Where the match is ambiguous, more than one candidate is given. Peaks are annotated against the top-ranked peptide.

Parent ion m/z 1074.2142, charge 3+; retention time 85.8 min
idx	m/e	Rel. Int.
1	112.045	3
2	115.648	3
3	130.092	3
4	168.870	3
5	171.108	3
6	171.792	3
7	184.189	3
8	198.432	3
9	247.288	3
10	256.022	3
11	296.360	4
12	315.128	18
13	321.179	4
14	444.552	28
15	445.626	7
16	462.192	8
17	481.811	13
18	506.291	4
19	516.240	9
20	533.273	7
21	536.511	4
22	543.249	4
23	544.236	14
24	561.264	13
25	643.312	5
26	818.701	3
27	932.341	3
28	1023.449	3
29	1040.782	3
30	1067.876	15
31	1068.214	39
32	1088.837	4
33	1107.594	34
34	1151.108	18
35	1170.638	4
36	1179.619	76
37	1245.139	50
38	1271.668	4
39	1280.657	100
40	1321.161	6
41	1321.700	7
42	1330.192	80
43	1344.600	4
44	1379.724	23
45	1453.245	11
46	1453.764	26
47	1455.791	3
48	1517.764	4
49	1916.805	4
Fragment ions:
* 1280.657 = y25 2+
* 1330.192 = y26 2+
* 1179.619 = y23 2+
* 1245.139 = y24 2+
* 1068.214 = p-NH3 3+
* 1107.594 = y21 2+
* 1379.724 = y27 2+
* 315.128 = b3
* 1151.108 = y22 2+
* 1067.876 = p-H2O 3+
* 544.236 = b5-NH3
* 561.264 = b5
* 462.192 = b4
* 543.249 = b5-H2O
Plausible peptides:
- QGEFVVAMGSPFALQNTITSGIVSSAQRPAR at M+1 (prob. 0.90)
Modifications: none; Calculated mass: 3218.6506 Da; Share of listed intensity explained: 71%; Bonds covered: 8 of 30; Organism: Homo sapiens; Observed mass: 3219.621 Da (M+1 peak)

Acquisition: Biological source: Homo sapiens. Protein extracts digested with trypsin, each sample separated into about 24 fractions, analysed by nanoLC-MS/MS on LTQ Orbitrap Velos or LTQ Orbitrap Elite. The digestion used trypsin. Which fragmentation method? HCD.